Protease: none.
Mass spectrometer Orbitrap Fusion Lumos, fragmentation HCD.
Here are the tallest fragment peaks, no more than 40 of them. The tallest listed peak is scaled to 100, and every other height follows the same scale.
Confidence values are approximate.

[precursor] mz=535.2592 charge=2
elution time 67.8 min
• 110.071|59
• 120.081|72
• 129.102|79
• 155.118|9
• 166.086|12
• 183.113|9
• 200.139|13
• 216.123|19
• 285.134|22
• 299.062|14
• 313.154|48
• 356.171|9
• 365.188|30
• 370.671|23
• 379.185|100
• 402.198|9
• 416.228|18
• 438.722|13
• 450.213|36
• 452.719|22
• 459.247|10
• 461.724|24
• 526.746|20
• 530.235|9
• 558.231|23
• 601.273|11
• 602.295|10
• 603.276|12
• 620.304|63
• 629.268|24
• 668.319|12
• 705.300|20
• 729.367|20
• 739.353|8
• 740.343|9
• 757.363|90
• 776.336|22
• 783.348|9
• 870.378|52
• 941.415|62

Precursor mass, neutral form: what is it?
1068.504 Da; that is (m/z − 1.00728) times 2.

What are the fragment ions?
166.086 y1, 313.154 y2, 450.213 y3, 668.319 y5, 783.348 y6, 870.378 y7, 941.415 y8, 200.139 b2, 402.198 b4, 620.304 b6, 757.363 b7, 379.185 b7 2+, 452.719 b8 2+, 183.113 b2-NH3, 602.295 b6-H2O, 603.276 b6-NH3, 739.353 b7-H2O, 740.343 b7-NH3, 370.671 b7-NH3 2+, 729.367 a7, 526.746 p-NH3 2+, 285.134 internal FH, 356.171 internal AFH, 110.071 imm(H), 120.081 imm(F)

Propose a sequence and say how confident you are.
{"KASDAFHFF": "99%"}

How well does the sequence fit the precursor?
The theoretical value, m/z 535.2587, yields a relative error of +0.9 ppm.

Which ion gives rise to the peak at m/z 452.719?
m/z 452.719 represents b8 2+, namely the first 8 residues (KASDAFHF), charge 2+.

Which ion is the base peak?
m/z 379.185 is b7 2+: the first 7 residues (KASDAFH), charge 2+.

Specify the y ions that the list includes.
y1, y2, y3, y5, y6, y7 and y8.